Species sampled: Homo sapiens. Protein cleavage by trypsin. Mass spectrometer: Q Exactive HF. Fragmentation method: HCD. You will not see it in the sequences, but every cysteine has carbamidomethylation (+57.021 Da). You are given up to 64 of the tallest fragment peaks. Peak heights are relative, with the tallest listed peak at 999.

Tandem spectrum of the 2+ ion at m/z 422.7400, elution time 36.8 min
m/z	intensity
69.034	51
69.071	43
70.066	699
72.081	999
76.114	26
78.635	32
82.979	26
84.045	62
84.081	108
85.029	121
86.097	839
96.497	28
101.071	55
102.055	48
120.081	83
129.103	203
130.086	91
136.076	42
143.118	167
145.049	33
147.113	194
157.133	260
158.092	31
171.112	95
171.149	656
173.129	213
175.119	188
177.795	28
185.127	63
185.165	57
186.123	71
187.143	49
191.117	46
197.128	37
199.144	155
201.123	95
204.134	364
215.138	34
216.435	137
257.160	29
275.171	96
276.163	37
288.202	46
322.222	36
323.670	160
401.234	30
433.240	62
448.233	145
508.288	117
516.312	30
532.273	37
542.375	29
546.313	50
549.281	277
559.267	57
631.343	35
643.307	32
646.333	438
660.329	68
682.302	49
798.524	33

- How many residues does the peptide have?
  Residues: 7.

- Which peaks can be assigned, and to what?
  imm V 72.081, imm L/I 86.097, imm P 70.066, a2 171.149, y5 646.333, y4 549.281, y1 175.119, y5++ 323.670, b2 199.144, y3 448.233, y2 288.202, int. VP 197.128, y1-NH3 158.092

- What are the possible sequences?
  VVPTCLR (confidence 98%)